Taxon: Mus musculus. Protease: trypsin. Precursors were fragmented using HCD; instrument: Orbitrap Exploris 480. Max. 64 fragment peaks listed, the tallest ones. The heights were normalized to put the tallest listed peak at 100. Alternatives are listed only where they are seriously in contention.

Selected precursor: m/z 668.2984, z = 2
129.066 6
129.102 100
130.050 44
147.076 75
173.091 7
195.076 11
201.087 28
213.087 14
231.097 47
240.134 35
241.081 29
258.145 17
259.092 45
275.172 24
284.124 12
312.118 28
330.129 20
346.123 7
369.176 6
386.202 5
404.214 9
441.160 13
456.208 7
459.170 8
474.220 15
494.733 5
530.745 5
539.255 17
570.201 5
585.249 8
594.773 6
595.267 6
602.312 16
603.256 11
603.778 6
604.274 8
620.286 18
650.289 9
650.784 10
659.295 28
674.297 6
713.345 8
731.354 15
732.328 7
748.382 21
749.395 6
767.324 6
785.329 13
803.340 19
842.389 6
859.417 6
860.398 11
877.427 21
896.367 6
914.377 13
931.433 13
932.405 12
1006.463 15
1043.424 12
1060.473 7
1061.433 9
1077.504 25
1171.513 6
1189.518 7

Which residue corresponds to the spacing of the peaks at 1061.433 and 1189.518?
Spacing 128.085 -> lysine (K), residue mass 128.095.

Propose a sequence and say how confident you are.
EEAEEKSEEKQ
Chance of being right: 99%
Close rivals: none close

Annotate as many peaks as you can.
129.066  y(1)-H2O
130.050  y(1)-NH3
147.076  y(1)
173.091  int. EA-CO
201.087  int. EA
231.097  a(2)
241.081  b(2)-H2O
258.145  y(2)-NH3
259.092  b(2)
275.172  y(2)
312.118  b(3)-H2O
330.129  b(3)
346.123  int. SEE
386.202  y(3)-H2O
404.214  y(3)
441.160  b(4)-H2O
459.170  b(4)
474.220  int. EEKS
494.733  y(8)-H2O++
530.745  y(9)-NH3++
539.255  y(9)++
570.201  b(5)-H2O
594.773  y(10)-H2O++
595.267  b(10)++
603.256  y(5)-NH3
603.778  y(10)++
604.274  y(10)++ isotope
620.286  y(5)
659.295  parent-H2O++
731.354  y(6)-NH3
748.382  y(6)
785.329  b(7)-H2O
803.340  b(7)
859.417  y(7)-H2O
860.398  y(7)-NH3
877.427  y(7)
914.377  b(8)-H2O
1006.463  y(8)
1043.424  b(9)-H2O
1060.473  y(9)-NH3
1061.433  b(9)
1077.504  y(9)
1171.513  b(10)-H2O
1189.518  b(10)

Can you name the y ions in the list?
y1, y2, y3, y5, y6, y7, y8, y9 and y10.

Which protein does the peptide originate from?
Ran-specific GTPase-activating protein (Ranbp1, P34022), residues 193 to 203.

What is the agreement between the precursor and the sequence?
m/z (calc) = 668.2992; error = -1.1 ppm.